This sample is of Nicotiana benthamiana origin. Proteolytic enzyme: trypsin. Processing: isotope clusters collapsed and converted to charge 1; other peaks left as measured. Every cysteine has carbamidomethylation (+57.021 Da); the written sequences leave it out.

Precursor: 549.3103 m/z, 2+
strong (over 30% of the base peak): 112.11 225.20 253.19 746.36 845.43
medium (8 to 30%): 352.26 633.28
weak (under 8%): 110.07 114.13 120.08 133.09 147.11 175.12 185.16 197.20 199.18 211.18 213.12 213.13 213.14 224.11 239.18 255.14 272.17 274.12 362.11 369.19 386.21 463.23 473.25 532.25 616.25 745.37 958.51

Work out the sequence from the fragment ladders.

Neutral mass 1096.606 Da (precursor m/z 549.3103, 2+).

We read the y series from the C-terminus, starting from water plus a proton (19.018):
y1 175.12: +156.10 = R
y2 272.17: +97.05 = P
y3 386.21: +114.04 = N
y4 473.25: +87.04 = S
y5 633.28: +160.03 = C(+57.02)
y6 746.36: +113.08 = L/I
y7 845.43: +99.07 = V
y8 958.51: +113.08 = L/I
Final y -> MH+: 139.10 = L/I with the terminal +26.02

b series read N-terminus first; origin at a proton (1.007):
b ion 253.19: +252.18 = a gap, not read here
b ion 352.26: +99.07 = V

The match is (+26)-IIVICSNPR (calculated mass 1096.606 Da). The ladders do not distinguish L from I.

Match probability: 85%
Assignments:
ion	m/z
a1	112.11
y1	175.12
a2	225.20
b2	253.19
y2-NH3	255.14
y2	272.17
IC internal	274.12
b3	352.26
CSN internal	362.11
y3-NH3	369.19
y3	386.21
y4	473.25
y5-NH3	616.25
y5	633.28
y6	746.36
y7	845.43
y8	958.51